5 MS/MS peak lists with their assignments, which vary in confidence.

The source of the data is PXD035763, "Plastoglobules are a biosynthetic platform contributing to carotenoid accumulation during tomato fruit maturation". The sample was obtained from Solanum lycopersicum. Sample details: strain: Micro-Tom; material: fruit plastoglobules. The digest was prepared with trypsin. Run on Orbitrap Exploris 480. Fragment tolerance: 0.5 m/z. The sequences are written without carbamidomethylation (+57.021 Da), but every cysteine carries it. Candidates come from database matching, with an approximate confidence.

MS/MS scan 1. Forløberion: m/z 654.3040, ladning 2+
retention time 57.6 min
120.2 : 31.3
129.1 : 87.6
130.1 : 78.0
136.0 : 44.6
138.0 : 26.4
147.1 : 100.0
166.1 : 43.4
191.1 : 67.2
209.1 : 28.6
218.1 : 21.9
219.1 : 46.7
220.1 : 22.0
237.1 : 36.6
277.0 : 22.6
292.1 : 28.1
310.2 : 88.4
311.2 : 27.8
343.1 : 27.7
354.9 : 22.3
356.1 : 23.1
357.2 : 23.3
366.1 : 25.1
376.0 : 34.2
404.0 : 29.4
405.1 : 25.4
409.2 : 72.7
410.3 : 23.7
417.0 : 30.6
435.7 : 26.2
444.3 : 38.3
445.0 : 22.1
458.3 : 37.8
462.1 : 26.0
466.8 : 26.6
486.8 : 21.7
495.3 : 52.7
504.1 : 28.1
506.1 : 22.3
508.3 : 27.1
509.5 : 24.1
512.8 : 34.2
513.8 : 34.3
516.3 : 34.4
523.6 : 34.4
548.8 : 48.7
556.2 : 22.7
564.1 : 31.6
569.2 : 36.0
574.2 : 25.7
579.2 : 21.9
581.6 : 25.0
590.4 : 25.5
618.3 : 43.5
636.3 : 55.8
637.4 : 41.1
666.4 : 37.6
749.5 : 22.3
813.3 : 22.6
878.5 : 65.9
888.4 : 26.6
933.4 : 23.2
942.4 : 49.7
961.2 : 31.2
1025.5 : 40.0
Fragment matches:
y1-H2O+: 129.1
imm(Y): 136.0
y1+: 147.1
a2+: 191.1
b2+: 219.1
y2-H2O+: 292.1
y2+: 310.2
b3+: 366.1
y3+: 409.2
y3+ isotope: 410.3
b4+: 495.3
y4+: 508.3
y5+: 579.2
y6+: 666.4
y7+: 813.3
y8+: 942.4
Candidate: FAM(ox)EM(ox)SAVVYK - 75%; alternatively YAMEM(ox)SAVVYK - 20%

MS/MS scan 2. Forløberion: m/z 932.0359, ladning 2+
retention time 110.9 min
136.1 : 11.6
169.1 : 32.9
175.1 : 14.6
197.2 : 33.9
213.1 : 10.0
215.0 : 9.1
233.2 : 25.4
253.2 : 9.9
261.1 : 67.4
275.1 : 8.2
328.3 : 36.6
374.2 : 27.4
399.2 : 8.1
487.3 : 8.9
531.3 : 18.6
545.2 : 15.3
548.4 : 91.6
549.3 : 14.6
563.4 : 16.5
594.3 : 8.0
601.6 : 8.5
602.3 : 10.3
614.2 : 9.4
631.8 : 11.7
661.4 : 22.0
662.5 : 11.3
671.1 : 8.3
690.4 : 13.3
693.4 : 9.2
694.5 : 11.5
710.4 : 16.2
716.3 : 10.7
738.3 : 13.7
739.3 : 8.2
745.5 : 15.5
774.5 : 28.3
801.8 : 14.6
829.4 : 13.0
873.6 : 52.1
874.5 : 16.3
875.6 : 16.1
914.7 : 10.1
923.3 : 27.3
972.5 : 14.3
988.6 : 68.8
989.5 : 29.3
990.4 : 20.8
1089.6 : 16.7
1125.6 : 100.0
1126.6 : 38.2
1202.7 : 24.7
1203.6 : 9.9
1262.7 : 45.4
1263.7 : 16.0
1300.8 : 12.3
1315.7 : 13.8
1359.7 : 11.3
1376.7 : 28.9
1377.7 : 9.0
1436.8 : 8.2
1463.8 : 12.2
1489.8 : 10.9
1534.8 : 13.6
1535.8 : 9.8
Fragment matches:
imm(Y): 136.1
y1+: 175.1
a2+: 233.2
b2+: 261.1
b3+: 374.2
b4+: 487.3
y4-NH3+: 531.3
b9++: 545.2
y4+: 548.4
y4+ isotope: 549.3
y9++: 563.4
y10++: 631.8
y5+: 661.4
y5+ isotope: 662.5
a6+: 710.4
b6+: 738.3
b6+ isotope: 739.3
y12++: 745.5
y6+: 774.5
y7+: 873.6
y7+ isotope: 874.5
b8-H2O+: 972.5
y8+: 988.6
y8+ isotope: 989.5
b9+: 1089.6
y9+: 1125.6
y9+ isotope: 1126.6
b10+: 1202.7
b10+ isotope: 1203.6
y10+: 1262.7
y10+ isotope: 1263.7
b11+: 1315.7
y11-NH3+: 1359.7
y11+: 1376.7
y11+ isotope: 1377.7
y12+: 1489.8
Candidate: LFILNHHDVLIPYLR - 99%

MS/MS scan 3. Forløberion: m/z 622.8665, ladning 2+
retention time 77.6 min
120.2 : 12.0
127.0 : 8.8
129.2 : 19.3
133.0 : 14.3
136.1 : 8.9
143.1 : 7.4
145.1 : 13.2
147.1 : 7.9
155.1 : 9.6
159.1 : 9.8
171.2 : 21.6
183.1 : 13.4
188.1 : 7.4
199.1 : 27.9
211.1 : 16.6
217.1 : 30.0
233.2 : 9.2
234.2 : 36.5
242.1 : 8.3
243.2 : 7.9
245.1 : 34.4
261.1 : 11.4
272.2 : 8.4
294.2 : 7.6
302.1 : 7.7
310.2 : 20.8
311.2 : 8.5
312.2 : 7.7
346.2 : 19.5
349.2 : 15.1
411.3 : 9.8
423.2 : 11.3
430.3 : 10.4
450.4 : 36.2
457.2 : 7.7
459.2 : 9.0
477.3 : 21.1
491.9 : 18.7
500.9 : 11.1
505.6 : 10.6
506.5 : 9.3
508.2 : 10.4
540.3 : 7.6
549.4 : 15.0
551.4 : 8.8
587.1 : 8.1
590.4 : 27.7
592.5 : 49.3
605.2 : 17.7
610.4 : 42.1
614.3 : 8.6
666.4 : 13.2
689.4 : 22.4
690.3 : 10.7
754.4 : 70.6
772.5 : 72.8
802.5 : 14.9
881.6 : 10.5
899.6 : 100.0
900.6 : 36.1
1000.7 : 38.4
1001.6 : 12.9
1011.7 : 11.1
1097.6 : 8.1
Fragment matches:
y1-H2O+: 129.2
y1+: 147.1
a2+: 217.1
y2+: 234.2
b2+: 245.1
b3+: 346.2
y3+: 349.2
y8++: 450.4
y4-H2O+: 459.2
y4+: 477.3
y9++: 500.9
y10-H2O++: 540.3
y10++: 549.4
y5+: 590.4
y6+: 689.4
y6+ isotope: 690.3
y7+: 802.5
y8-H2O+: 881.6
y8+: 899.6
y8+ isotope: 900.6
y9+: 1000.7
y9+ isotope: 1001.6
b9+: 1011.7
y10+: 1097.6
Candidate: FPTPLVIKDSK - 99%

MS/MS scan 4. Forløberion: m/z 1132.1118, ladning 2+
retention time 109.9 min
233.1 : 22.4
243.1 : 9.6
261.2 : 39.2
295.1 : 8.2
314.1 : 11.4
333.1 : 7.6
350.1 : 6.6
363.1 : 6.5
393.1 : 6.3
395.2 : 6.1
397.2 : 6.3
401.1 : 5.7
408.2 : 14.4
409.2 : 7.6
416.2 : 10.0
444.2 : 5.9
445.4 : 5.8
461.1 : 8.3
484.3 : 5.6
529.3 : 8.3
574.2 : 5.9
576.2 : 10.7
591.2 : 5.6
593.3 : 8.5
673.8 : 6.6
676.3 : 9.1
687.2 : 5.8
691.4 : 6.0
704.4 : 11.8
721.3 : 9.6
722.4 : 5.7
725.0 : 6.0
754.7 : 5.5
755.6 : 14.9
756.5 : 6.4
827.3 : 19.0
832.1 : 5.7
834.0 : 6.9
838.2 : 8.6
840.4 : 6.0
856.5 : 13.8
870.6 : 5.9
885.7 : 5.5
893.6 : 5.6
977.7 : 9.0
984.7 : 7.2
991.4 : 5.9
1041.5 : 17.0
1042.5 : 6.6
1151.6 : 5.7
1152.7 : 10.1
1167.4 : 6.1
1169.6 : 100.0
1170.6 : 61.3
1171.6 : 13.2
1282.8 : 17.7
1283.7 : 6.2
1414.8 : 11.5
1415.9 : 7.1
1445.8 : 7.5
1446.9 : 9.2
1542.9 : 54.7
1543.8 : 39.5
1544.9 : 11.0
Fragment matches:
a2+: 233.1
b2-H2O+: 243.1
b2+: 261.2
b3+: 408.2
y3+: 416.2
b4-H2O+: 461.1
y4+: 529.3
b5-NH3+: 576.2
b5+: 593.3
b6-NH3+: 704.4
b6+: 721.3
b6+ isotope: 722.4
y6+: 755.6
y6+ isotope: 756.5
y7+: 856.5
y10-H2O+: 1151.6
y10-NH3+: 1152.7
y10+: 1169.6
y10+ isotope: 1170.6
y11+: 1282.8
y11+ isotope: 1283.7
y12+: 1445.8
y13+: 1542.9
y13+ isotope: 1543.8
Candidate: IFFANQPYLPSETPELLRK - 99%

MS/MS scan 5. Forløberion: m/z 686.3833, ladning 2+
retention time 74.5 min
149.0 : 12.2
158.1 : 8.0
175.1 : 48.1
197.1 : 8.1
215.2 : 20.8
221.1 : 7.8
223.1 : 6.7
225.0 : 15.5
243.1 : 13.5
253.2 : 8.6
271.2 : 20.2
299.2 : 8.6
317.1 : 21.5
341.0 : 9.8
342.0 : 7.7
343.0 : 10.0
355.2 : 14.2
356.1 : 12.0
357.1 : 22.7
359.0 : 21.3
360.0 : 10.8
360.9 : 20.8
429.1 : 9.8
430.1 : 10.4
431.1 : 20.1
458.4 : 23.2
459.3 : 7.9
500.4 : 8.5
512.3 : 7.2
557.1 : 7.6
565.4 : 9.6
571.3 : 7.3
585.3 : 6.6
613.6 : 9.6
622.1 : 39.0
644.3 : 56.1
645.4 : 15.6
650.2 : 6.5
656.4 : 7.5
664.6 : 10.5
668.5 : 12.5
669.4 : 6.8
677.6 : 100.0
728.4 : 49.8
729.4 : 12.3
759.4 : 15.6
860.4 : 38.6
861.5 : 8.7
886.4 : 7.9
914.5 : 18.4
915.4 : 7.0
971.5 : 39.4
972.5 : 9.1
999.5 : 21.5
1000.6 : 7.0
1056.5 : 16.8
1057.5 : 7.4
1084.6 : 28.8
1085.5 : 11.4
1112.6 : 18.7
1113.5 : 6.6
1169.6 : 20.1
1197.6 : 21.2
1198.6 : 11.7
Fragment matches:
y1-NH3+: 158.1
y1+: 175.1
a2+: 215.2
b2+: 243.1
y2-NH3+: 271.2
y4+: 458.4
y4+ isotope: 459.3
b4+: 512.3
y10++: 565.4
a5+: 585.3
y11++: 622.1
y6+: 644.3
y6+ isotope: 645.4
parent-H2O++: 677.6
b6+: 728.4
b6+ isotope: 729.4
y7+: 759.4
y8+: 860.4
y8+ isotope: 861.5
a8+: 886.4
b8+: 914.5
b8+ isotope: 915.4
b9+: 971.5
b9+ isotope: 972.5
y9-NH3+: 999.5
y9-NH3+ isotope: 1000.6
a10+: 1056.5
b10+: 1084.6
b10+ isotope: 1085.5
y10-NH3+: 1112.6
y10-NH3+ isotope: 1113.5
a11+: 1169.6
b11+: 1197.6
b11+ isotope: 1198.6
Candidate: ELLRTDGEGILR - 99%